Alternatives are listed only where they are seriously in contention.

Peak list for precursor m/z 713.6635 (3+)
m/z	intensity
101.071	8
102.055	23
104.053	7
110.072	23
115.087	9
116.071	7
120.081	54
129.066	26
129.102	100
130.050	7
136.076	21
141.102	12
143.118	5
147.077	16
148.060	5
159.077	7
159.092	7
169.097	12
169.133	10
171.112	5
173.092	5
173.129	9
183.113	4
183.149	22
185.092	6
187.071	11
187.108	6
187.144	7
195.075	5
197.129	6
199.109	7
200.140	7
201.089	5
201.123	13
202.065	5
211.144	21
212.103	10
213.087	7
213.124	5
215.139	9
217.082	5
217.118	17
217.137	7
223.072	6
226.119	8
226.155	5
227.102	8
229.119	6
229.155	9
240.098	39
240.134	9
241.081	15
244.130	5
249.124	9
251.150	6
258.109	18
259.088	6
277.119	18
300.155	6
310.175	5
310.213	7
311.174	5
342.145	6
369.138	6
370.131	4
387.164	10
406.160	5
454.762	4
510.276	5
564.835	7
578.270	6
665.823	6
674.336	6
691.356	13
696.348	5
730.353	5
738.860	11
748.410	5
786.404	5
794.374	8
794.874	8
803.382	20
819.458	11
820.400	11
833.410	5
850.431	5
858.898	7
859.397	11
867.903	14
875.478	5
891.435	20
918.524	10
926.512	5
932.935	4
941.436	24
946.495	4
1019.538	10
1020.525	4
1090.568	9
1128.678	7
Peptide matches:
#1 EQFEEEQEAKAELQRGMS: almost certain
Mods: none; Molecular formula: C88H139N25O35S; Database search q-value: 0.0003; Observed mass: 2137.969 Da; Order not fixed by the main ion series: E1-Q2, Q7-E8, Q14-S18
Peak assignments: y5 at 578.270, y6 at 691.356, y7 at 820.400, y8 at 891.435, y9 at 1019.538, y10 at 1090.568, y12++ at 674.336, y13++ at 738.860, y14++ at 803.382, y15++ at 867.903, y16++ at 941.436, b2 at 258.109, y12-NH3++ at 665.823, y13-NH3++ at 730.353, y14-H2O++ at 794.374, y14-NH3++ at 794.874, y15-H2O++ at 858.898, y15-NH3++ at 859.397, b2-H2O at 240.098, b2-NH3 at 241.081, b3-H2O at 387.164, a1 at 102.055, int. FEE at 406.160, immonium Q at 101.071, immonium M at 104.053, immonium F at 120.081

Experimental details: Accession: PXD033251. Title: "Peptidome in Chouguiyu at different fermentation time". This sample is of Siniperca chuatsi origin. Conditions of this sample: material: fermented fish (Chouguiyu); treatment: spontaneous fermentation; time: 8 days fermentation; extract: peptide extract (0.01 M HCl, ethanol deproteinised). Undigested sample; no protease applied. Fragment spectra were generated by HCD and measured on Q Exactive HF.